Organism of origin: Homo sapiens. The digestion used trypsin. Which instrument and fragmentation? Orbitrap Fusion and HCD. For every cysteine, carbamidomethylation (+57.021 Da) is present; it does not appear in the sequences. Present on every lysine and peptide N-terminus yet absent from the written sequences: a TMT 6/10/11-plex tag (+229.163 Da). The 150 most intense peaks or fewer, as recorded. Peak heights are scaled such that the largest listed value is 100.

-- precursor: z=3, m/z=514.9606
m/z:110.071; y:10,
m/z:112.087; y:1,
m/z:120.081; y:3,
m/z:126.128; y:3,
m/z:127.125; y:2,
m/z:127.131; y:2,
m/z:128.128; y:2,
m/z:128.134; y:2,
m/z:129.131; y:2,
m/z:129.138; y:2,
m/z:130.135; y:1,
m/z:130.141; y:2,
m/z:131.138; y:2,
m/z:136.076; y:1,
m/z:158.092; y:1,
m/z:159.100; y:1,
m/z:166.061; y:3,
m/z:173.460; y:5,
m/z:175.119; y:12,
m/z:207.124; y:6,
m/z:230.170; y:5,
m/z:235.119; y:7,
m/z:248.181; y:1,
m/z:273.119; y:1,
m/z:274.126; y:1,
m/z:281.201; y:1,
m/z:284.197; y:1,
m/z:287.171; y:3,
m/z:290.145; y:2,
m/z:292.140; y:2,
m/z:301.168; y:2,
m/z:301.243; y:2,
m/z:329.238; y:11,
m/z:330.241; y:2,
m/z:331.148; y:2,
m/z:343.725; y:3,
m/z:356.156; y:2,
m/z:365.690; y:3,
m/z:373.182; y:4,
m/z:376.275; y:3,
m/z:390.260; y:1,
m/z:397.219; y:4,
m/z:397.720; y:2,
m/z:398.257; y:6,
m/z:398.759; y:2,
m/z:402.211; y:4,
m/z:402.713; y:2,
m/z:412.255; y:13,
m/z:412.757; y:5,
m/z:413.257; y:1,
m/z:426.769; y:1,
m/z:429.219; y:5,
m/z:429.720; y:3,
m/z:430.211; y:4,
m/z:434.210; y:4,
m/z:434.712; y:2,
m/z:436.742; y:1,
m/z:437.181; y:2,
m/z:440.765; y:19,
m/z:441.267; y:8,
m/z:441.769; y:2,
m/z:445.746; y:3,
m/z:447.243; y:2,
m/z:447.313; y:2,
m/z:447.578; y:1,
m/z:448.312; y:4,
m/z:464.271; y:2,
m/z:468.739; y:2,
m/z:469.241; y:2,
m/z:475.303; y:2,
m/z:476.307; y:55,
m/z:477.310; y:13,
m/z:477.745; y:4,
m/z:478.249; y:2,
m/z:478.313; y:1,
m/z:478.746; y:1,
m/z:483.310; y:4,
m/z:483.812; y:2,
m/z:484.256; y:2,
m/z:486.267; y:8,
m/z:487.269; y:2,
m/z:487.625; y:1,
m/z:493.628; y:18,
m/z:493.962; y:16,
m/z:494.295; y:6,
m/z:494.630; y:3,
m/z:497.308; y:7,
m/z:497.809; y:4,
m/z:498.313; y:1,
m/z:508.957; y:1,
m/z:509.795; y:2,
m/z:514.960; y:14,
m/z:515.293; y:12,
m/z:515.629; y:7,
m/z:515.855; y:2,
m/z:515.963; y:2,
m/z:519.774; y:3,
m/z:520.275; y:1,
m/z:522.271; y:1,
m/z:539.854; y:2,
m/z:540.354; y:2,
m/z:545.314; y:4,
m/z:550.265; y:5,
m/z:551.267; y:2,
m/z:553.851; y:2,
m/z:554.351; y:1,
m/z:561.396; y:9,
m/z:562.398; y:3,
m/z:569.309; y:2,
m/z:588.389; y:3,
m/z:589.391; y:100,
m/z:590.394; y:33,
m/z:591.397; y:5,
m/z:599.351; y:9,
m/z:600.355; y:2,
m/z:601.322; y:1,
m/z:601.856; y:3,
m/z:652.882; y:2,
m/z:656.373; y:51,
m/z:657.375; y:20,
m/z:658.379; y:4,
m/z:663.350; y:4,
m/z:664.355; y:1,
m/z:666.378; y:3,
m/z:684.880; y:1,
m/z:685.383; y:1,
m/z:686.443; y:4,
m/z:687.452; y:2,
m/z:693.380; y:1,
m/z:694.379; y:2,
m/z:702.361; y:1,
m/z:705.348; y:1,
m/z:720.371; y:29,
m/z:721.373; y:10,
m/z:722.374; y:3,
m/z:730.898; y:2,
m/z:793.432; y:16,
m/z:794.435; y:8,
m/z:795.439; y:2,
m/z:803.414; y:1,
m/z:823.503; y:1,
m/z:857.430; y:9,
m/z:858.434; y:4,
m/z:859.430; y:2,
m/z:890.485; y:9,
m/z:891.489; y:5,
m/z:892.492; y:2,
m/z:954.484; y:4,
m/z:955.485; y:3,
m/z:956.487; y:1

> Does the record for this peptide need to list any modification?
Yes. On the peptide: oxidation on M9.

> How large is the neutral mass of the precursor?
1541.860 Da, obtained as 3 × (m/z − 1.00728).

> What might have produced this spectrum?
VFIPHGLIM(ox)DR
Confidence: near certain
Not ruled out: none

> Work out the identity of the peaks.
b3	589.391
b2	476.307
y6-CH4SO	656.373
b3 iso1	590.394
y6	720.371
y6-CH4SO iso1	657.375
b6²⁺	440.765
p-CH4SO³⁺	493.628
y7-CH4SO	793.432
p-CH4SO³⁺ iso1	493.962
p³⁺	514.960
b5²⁺	412.255
b2 iso1	477.310
y1	175.119
p³⁺ iso1	515.293
b1	329.238
y6 iso1	721.373
imm H	110.071
a3	561.396
y5-CH4SO	599.351
y7	857.430
y8-CH4SO	890.485
b6²⁺ iso1	441.267
y7-CH4SO iso1	794.435
y4-CH4SO	486.267
p³⁺ iso2	515.629
b7²⁺	497.308
internal PH	235.119
p-CH4SO³⁺ iso2	494.295
internal PH-CO	207.124
y7²⁺	429.219
b5²⁺ iso1	412.757
b3 iso2	591.397
intact tag	230.170
y4	550.265
y8-CH4SO iso1	891.489
y8	954.484
b7²⁺ iso1	497.809
y6-CH4SO iso2	658.379
y5	663.350
y7-CH4SO²⁺	397.219
b4	686.443
a2	448.312
y8²⁺	477.745
y7 iso1	858.434
y3-CH4SO	373.182
y8-CH4SO²⁺	445.746
y6 iso2	722.374
a3 iso1	562.398
y8 iso1	955.485
imm F	120.081
reporter ion	126.128
p-CH4SO³⁺ iso3	494.630
y7²⁺ iso1	429.720
b6²⁺ iso2	441.769
a1	301.243
reporter ion	127.131
p³⁺ iso3	515.963
y4-CH4SO iso1	487.269
reporter ion	128.128
reporter ion	129.131
reporter ion	127.125
b4 iso1	687.452
b8²⁺	553.851
y8²⁺ iso1	478.249
y5-CH4SO iso1	600.355
y8-CH4SO iso2	892.492
reporter ion	128.134
y8-H2O²⁺	468.739
reporter ion	130.141
reporter ion	131.138
y7-CH4SO iso2	795.439
y8-H2O²⁺ iso1	469.241
y3	437.181
y4 iso1	551.267
y2	290.145
y7-CH4SO²⁺ iso1	397.720
b1 iso1	330.241
y7 iso2	859.430
reporter ion	129.138
internal PHG	292.140
b2 iso2	478.313
b7²⁺ iso2	498.313
y5 iso1	664.355
y1-NH3	158.092
y6-H2O	702.361
imm R-NH3	112.087
y2-NH3	273.119
y8 iso2	956.487
b10²⁺ iso1	685.383
p-H2O³⁺	508.957
reporter ion	130.135
b10²⁺	684.880
b5	823.503
internal GLI	284.197
y8²⁺ iso2	478.746
b5²⁺ iso2	413.257
b8²⁺ iso1	554.351

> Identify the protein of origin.
Hypoxanthine-guanine phosphoribosyltransferase (HPRT1, P00492), residues 35 to 45.

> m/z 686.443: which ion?
The signal at m/z 686.443 is annotated b4: the first 4 residues (VFIP), charge 1+.

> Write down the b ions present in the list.
b1, b2, b3, b4, b5, b6, b7, b8 and b10.

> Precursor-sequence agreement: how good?
The deviation from the calculated m/z of 514.9603 is +0.6 ppm.